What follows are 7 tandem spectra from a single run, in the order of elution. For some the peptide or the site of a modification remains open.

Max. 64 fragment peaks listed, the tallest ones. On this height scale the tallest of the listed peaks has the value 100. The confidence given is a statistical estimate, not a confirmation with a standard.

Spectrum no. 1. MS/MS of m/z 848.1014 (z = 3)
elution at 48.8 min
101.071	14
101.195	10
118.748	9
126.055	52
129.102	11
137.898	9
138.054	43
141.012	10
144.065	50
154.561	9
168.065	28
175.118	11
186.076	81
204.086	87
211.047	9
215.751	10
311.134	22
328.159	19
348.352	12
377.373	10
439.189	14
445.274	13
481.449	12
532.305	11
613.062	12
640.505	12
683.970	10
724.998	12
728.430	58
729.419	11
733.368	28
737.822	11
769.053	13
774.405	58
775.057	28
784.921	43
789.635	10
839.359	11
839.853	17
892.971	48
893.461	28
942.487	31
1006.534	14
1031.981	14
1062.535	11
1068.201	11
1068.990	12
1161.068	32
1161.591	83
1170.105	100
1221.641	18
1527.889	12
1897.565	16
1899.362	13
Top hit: QAQQVSEPLHHEQVPVSGQLK and O-linked sugar of composition HexNAc1 (+203.079 Da), position not fixed by the fragments
How sure: 90%
Precursor neutral mass: 2541.282 Da
Fragment assignments: {"445.274": "y(4)", "532.305": "y(5)", "728.430": "y(7)", "1221.641": "y(11)", "784.921": "y(14) 2+", "892.971": "y(16) 2+", "942.487": "y(17) 2+", "1006.534": "y(18) 2+", "328.159": "b(3)", "129.102": "y(1)-H2O", "311.134": "b(3)-NH3", "439.189": "b(4)-NH3", "1031.981": "b(19)-NH3 2+", "101.071": "a(1)", "138.054": "ox HexNAc fragment", "144.065": "ox HexNAc fragment", "168.065": "ox HexNAc-2H2O", "186.076": "ox HexNAc-H2O", "204.086": "ox HexNAc", "1170.105": "Y0 2+"}

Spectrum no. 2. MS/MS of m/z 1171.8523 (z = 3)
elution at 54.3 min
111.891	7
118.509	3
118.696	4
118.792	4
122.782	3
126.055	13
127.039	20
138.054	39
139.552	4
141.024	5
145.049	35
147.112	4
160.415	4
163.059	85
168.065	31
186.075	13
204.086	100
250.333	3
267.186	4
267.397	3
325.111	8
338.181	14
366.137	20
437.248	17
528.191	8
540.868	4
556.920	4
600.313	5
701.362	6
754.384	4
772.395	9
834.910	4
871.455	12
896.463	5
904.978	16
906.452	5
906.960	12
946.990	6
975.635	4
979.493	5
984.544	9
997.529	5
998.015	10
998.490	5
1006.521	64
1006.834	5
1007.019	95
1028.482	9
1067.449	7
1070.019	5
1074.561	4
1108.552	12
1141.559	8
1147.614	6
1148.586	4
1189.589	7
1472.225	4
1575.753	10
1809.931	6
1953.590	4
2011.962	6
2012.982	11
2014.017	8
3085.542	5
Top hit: LSHVYTAVIYSN[Glycan:HexNAc2Hex8]NTVK with an M+2 precursor
How sure: 90%
Intensity explained: 55% | Bonds covered: 9 of 15 | Precursor neutral mass: 3512.535 Da (M+2 peak)
Fragment assignments: {"147.112": "y(1)", "338.181": "b(3)", "437.248": "b(4)", "600.313": "b(5)", "701.362": "b(6)", "772.395": "b(7)", "871.455": "b(8)", "984.544": "b(9)", "1147.614": "b(10)", "754.384": "b(7)-H2O", "138.054": "ox HexNAc fragment", "168.065": "ox HexNAc-2H2O", "186.075": "ox HexNAc-H2O", "204.086": "ox HexNAc", "366.137": "ox HexHexNAc", "528.191": "ox Hex2HexNAc", "904.978": "Y0 2+", "1006.521": "Y1 2+", "1007.019": "Y1 2+ M+1"}

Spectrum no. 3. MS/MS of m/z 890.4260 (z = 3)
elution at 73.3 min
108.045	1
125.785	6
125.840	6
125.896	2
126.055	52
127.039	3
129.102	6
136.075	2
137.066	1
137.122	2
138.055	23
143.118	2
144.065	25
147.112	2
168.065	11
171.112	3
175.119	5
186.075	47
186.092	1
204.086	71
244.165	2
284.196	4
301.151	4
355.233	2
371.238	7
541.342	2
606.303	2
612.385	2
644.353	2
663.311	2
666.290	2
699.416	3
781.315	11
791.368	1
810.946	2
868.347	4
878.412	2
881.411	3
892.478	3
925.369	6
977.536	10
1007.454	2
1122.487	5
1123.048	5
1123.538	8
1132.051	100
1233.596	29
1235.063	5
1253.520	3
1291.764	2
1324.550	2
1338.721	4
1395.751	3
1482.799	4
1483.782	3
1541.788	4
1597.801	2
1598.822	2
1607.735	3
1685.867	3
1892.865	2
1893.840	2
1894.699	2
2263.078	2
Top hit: KGDSFMDSGPPTTGSVSAGLPVR with O-linked sugar of composition HexNAc2 (+406.159 Da); the site is not settled
How sure: 90%
Precursor neutral mass: 2668.256 Da
Fragment assignments: {"175.119": "y(1)", "371.238": "y(3)", "541.342": "y(5)", "612.385": "y(6)", "699.416": "y(7)", "1338.721": "y(14)", "1395.751": "y(15)", "1482.799": "y(16)", "1597.801": "y(17)", "301.151": "b(3)", "666.290": "b(6)", "781.315": "b(7)", "868.347": "b(8)", "925.369": "b(9)", "1892.865": "b(20)", "138.055": "ox HexNAc fragment", "144.065": "ox HexNAc fragment", "168.065": "ox HexNAc-2H2O", "186.075": "ox HexNAc-H2O", "204.086": "ox HexNAc", "1132.051": "Y0 2+", "1233.596": "Y1 2+", "2263.078": "Y0", "143.118": "int GL-CO", "171.112": "int GL"}

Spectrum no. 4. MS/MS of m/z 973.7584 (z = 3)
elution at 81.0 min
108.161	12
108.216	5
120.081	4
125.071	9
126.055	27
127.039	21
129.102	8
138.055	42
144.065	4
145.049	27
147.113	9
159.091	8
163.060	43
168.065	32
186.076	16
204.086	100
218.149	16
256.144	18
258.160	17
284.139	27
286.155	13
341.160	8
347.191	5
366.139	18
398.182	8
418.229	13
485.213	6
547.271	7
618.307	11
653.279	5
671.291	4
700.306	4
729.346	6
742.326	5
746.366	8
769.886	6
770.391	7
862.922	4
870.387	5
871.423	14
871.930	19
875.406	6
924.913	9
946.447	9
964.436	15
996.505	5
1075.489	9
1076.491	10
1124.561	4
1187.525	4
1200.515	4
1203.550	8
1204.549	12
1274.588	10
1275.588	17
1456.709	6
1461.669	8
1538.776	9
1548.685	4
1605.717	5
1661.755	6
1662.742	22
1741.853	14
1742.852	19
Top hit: WVFNAQSANLFN[Glycan:HexNAc2Hex6]K with an M+2 precursor
How sure: 90%
Intensity explained: 47% | Bonds covered: 5 of 12 | Precursor neutral mass: 2918.253 Da (M+2 peak)
Fragment assignments: {"147.113": "y(1)", "286.155": "b(2)", "547.271": "b(4)", "618.307": "b(5)", "746.366": "b(6)", "129.102": "y(1)-H2O", "729.346": "b(6)-NH3", "258.160": "a(2)", "138.055": "ox HexNAc fragment", "144.065": "ox HexNAc fragment", "168.065": "ox HexNAc-2H2O", "186.076": "ox HexNAc-H2O", "204.086": "ox HexNAc", "366.139": "ox HexHexNAc", "769.886": "Y0 2+", "871.423": "Y1 2+", "1538.776": "Y0", "1741.853": "Y1", "120.081": "F immonium", "159.091": "W immonium", "770.391": "Y0 2+ M+1", "871.930": "Y1 2+ M+1", "1742.852": "Y1 M+1"}

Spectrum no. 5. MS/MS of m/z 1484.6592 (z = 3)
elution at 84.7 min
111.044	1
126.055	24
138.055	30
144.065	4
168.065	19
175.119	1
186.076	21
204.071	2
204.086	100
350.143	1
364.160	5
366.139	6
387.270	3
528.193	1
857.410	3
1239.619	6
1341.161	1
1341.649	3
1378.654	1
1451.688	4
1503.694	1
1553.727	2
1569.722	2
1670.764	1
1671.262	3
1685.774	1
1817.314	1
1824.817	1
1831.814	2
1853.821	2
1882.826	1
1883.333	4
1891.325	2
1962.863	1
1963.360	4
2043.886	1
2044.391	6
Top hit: none found
Precursor neutral mass: 4450.956 Da

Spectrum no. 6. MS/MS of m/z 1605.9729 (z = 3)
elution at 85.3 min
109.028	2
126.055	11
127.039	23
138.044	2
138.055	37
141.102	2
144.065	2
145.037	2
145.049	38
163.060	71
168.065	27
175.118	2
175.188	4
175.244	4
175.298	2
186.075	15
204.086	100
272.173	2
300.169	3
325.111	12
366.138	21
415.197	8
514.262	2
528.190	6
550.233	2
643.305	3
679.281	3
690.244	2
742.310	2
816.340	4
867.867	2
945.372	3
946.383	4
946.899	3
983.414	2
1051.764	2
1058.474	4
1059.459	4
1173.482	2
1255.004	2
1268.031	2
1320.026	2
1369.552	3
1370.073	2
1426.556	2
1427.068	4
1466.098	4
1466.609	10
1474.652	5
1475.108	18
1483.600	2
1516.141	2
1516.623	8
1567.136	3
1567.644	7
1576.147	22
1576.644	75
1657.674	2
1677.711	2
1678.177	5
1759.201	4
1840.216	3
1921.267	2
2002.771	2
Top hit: IWDVEWNNGTSYYFDLEHETC[Carbamidomethyl]NR, glycosylated (about 1867 Da of glycan, composition uncertain), taking the precursor as the M+1 isotope peak
How sure: 90%
Precursor neutral mass: 4814.897 Da
Fragment assignments: {"175.118": "y(1)", "550.233": "y(4)", "679.281": "y(5)", "816.340": "y(6)", "945.372": "y(7)", "1058.474": "y(8)", "1173.482": "y(9)", "1483.600": "y(11)", "742.310": "y(11) 2+", "946.383": "y(15) 2+", "300.169": "b(2)", "415.197": "b(3)", "514.262": "b(4)", "643.305": "b(5)", "1466.609": "y(11)-NH3", "272.173": "a(2)", "138.055": "ox HexNAc fragment", "144.065": "ox HexNAc fragment", "168.065": "ox HexNAc-2H2O", "186.075": "ox HexNAc-H2O", "204.086": "ox HexNAc", "366.138": "ox HexHexNAc", "528.190": "ox Hex2HexNAc", "983.414": "Y0 3+", "1474.652": "Y0 2+", "1576.147": "Y1 2+", "1677.711": "Y2 2+", "1576.644": "Y1 2+ M+1"}

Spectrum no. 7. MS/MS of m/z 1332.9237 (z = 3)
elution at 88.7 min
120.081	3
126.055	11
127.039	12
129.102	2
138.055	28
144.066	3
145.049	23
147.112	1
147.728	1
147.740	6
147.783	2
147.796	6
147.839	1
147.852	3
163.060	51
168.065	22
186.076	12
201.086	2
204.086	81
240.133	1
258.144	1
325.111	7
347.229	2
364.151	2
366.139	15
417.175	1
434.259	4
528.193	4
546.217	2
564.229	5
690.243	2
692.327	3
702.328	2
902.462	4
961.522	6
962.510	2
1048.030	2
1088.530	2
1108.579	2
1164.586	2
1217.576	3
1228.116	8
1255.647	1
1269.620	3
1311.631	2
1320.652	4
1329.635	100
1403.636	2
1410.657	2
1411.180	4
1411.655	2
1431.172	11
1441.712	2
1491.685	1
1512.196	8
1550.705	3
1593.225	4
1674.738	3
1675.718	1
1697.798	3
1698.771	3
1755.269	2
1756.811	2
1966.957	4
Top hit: AESFEKPIWEGEFFPN[Glycan:HexNAc2Hex7]ISSIK with an M+1 precursor
How sure: 90%
Intensity explained: 67% | Bonds covered: 12 of 20 | Protein: Xylose isomerase (AXG93_4697s1180, A0A176VQA8) | Taxon: Marchantia polymorpha | Precursor neutral mass: 3995.749 Da (M+1 peak)
Fragment assignments: {"147.112": "y(1)", "347.229": "y(3)", "434.259": "y(4)", "201.086": "b(2)", "564.229": "b(5)", "692.327": "b(6)", "902.462": "b(8)", "1088.530": "b(9)", "1217.576": "b(10)", "1403.636": "b(12)", "702.328": "b(12) 2+", "1550.705": "b(13)", "1697.798": "b(14)", "129.102": "y(1)-H2O", "1164.586": "y(10)-NH3", "417.175": "b(4)-H2O", "546.217": "b(5)-H2O", "138.055": "ox HexNAc fragment", "144.066": "ox HexNAc fragment", "168.065": "ox HexNAc-2H2O", "186.076": "ox HexNAc-H2O", "204.086": "ox HexNAc", "366.139": "ox HexHexNAc", "528.193": "ox Hex2HexNAc", "1228.116": "Y0 2+", "1329.635": "Y1 2+", "1431.172": "Y2 2+", "1512.196": "Y3 2+", "1593.225": "Y4 2+", "240.133": "int EK-H2O", "258.144": "int EK", "364.151": "int ESF", "120.081": "F immonium"}

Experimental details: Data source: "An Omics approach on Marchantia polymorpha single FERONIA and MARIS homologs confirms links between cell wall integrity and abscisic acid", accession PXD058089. Material from Marchantia polymorpha was analysed. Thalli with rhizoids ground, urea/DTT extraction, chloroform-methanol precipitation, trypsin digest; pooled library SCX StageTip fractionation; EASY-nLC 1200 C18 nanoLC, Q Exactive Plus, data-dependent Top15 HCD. The sample: run type: fraction series; material: thallus with rhizoids; pooled conditions: Tak-1, Tak-2, Mpfer-1, Mpmri-1; extract: strong cation exchange fractionation; fraction: SCX fraction 8. Digestion protease: trypsin. Fragmentation: HCD; instrument: Q Exactive Plus.